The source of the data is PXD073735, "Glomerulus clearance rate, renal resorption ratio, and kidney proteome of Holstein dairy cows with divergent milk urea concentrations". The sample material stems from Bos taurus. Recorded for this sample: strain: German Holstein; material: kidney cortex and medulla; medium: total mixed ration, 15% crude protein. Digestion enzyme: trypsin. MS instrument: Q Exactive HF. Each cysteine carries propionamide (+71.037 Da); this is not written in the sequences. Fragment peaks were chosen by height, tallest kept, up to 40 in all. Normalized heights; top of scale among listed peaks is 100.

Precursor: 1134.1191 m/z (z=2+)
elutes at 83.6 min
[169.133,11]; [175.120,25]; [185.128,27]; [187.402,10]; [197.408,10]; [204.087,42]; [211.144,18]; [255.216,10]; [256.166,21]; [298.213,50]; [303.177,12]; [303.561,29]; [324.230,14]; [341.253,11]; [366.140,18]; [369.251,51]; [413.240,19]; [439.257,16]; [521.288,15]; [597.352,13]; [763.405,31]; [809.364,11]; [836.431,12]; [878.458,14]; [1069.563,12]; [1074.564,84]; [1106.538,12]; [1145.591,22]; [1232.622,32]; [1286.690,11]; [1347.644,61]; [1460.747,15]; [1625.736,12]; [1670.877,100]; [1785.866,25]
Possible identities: {"LALAIDPLLDSAPVDLEAFQR": "high"}
Modifications: none
Calculated mass: 2266.2209 Da
Matched intensity: 73%
Bonds covered: 13 of 20
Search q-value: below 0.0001
From protein: Pyridine nucleotide-disulfide oxidoreductase domain-containing protein 2 (PYROXD2, Q3MHH6)
Residues: 169-189
Taxon: Bos taurus
Observed mass: 2266.224 Da
Order taken from the database: L1-A2, I5-D6, P7-L8, P13-D15, L16-E17, A18-F19
Explained peaks: 175.120 y1, 303.177 y2, 521.288 y4, 763.405 y6, 1074.564 y9, 1145.591 y10, 1232.622 y11, 1347.644 y12, 1460.747 y13, 1670.877 y15, 185.128 b2, 298.213 b3, 369.251 b4, 597.352 b6, 341.253 a4, 211.144 internal-PL, 256.166 internal-ALA, 324.230 internal-PLL, 413.240 internal-LAID, 439.257 internal-IDPL